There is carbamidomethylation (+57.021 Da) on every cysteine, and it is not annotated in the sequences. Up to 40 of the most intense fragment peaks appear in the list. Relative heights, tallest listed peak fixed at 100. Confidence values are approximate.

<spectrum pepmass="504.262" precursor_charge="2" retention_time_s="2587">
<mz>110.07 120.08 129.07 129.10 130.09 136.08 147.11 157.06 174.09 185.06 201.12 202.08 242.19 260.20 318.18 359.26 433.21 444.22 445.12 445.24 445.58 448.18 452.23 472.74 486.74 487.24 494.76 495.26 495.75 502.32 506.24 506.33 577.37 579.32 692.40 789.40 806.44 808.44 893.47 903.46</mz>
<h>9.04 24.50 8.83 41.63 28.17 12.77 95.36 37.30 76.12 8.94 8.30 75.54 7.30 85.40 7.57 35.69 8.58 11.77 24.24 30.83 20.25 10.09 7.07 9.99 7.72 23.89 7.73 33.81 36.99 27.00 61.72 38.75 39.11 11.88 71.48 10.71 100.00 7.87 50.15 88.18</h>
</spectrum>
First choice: NSNDAFVLK, 0.99
PTMs: none; Formula: C44H70N12O15; Calculated mass: 1006.5084 Da; Matched intensity: 67%; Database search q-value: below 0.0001; Order taken from the database: none
Identified fragments: 120.08 = F immonium, 129.10 = y_1-H2O, 130.09 = y_1-NH3, 147.11 = y_1, 174.09 = a_2, 185.06 = b_2-NH3, 202.08 = b_2, 242.19 = y_2-H2O, 260.20 = y_2, 318.18 = internal AFV, 359.26 = y_3, 433.21 = internal DAFV, 448.18 = internal NDAF, 495.26 = parent-H2O(2+), 495.75 = parent-NH3(2+), 506.33 = y_4, 577.37 = y_5, 692.40 = y_6, 806.44 = y_7, 893.47 = y_8

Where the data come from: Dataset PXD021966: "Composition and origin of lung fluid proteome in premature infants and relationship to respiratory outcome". Taxon: Homo sapiens. The digestion used trypsin. MS instrument: Q Exactive | fragmentation: HCD.